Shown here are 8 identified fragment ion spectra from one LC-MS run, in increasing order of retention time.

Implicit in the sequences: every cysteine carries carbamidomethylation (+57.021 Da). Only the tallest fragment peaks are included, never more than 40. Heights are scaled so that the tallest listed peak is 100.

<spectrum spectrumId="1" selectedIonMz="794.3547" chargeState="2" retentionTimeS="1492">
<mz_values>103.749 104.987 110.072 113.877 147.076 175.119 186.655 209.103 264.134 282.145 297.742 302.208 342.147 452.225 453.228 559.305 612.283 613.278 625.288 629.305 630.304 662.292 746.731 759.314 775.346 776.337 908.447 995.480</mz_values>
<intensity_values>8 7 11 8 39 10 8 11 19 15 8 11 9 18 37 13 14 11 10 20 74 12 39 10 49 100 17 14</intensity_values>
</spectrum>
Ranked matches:
- LSM(ox)EDSPSVDYTAR picked at isotope +1 [0.85]
Chemical formula: C65H103N17O27S | Calculated mass: 1585.6930 Da
Ion assignments: 908.447 = y8; 995.480 = y9; 175.119 = y1; 625.288 = y5

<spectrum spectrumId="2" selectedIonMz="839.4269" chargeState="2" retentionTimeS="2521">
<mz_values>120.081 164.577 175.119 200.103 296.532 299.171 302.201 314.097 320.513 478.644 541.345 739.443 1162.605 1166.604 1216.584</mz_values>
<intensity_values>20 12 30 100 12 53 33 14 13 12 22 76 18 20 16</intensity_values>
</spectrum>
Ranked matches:
- AQVFQSM(ox)EPTPVAVR picked at isotope +2 [0.85]
Chemical formula: C73H118N20O23S | Calculated mass: 1674.8399 Da
Ion assignments: 200.103 = b2; 739.443 = y7; 299.171 = b3; 175.119 = y1; 541.345 = y5; 120.081 = Imm-F

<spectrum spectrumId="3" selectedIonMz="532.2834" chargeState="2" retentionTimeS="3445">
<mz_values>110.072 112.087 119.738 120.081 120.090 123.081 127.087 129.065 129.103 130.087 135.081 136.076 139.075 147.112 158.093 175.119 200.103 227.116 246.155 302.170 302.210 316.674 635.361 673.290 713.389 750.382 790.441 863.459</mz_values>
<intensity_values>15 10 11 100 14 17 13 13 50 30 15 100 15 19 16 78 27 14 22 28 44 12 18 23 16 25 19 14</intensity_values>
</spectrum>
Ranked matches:
- AQIDLFEAR picked at isotope +1 [0.99]
Chemical formula: C47H75N13O15 | Calculated mass: 1061.5506 Da
Ion assignments: 120.081 = Imm-F; 175.119 = y1; 200.103 = b2; 750.382 = y6; 246.155 = y2; 635.361 = y5; 158.093 = y1-NH3; 863.459 = y7; 112.087 = Imm-R-NH3

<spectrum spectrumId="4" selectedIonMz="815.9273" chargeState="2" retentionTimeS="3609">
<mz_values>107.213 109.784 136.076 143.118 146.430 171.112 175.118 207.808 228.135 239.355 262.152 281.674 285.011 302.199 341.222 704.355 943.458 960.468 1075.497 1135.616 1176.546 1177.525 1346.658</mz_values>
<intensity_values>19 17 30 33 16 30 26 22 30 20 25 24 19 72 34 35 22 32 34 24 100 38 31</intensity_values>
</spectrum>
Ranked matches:
- GLLGITDQQAEIESR picked at isotope +1 [0.99]
Chemical formula: C68H116N20O26 | Calculated mass: 1628.8370 Da
Ion assignments: 1176.546 = y10; 704.355 = y6; 341.222 = b4; 1075.497 = y9; 143.118 = a2; 960.468 = y8; 1346.658 = y12; 171.112 = b2; 175.118 = y1; 262.152 = y2; 943.458 = y8-NH3

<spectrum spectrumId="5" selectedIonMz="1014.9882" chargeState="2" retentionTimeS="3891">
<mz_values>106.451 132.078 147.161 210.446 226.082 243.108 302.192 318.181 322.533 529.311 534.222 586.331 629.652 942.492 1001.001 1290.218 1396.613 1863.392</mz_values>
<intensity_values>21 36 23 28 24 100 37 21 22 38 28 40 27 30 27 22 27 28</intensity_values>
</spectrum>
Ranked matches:
- NQYQQM(ox)YLENIGPGSLR picked at isotope +2 [0.90]
Chemical formula: C87H135N25O29S | Calculated mass: 2025.9578 Da
Ion assignments: 243.108 = b2; 586.331 = y6; 529.311 = y5; 942.492 = y9; 534.222 = b4; 226.082 = b2-NH3

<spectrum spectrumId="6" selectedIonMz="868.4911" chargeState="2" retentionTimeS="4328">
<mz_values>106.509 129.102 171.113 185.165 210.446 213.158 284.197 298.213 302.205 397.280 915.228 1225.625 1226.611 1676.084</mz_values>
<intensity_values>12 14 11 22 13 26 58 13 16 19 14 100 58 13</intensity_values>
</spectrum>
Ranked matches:
- LVALLPEGQQTPEALR picked at isotope +1 [0.90]
Chemical formula: C77H131N21O24 | Calculated mass: 1733.9676 Da
Ion assignments: 1225.625 = y11; 284.197 = b3; 213.158 = b2; 185.165 = a2; 397.280 = b4; 298.213 = ALL internal; 171.113 = VA internal

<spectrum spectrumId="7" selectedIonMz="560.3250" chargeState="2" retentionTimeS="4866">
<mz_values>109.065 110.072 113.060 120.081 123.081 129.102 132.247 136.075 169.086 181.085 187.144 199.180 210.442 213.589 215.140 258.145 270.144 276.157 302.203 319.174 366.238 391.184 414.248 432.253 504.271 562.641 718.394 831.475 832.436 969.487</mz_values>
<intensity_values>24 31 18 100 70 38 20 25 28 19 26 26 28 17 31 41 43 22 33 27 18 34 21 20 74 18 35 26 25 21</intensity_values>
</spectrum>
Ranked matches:
- SSILTILDEK picked at isotope +1 [0.90]
Chemical formula: C49H87N11O18 | Calculated mass: 1117.6231 Da
Ion assignments: 504.271 = y4; 270.144 = b3-H2O; 258.145 = y2-H2O; 129.102 = y1-H2O; 718.394 = y6; 391.184 = y3; 831.475 = y7; 276.157 = y2

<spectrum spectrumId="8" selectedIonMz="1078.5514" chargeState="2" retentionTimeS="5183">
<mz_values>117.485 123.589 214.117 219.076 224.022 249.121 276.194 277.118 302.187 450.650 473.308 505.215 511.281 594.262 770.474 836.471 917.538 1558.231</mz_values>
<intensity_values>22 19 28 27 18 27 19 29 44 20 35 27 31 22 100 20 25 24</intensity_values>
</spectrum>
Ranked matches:
- EFVM(ox)ANLNTNSFPTVNVIK picked at isotope +2 [0.90]
Chemical formula: C96H152N24O30S | Calculated mass: 2153.0827 Da
Ion assignments: 770.474 = y7; 473.308 = y4; 277.118 = b2; 214.117 = VN internal; 249.121 = a2; 505.215 = b4-H2O; 917.538 = y8; 594.262 = b5

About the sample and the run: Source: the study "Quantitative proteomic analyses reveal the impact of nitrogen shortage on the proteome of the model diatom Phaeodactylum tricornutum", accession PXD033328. This one is from Phaeodactylum tricornutum. Sample conditions: strain: Pt1 CCMP2561; material: cells; time: 7 days. Digestion of the proteins employed trypsin. Tandem mass spectra were obtained on Q Exactive HF by means of HCD fragmentation.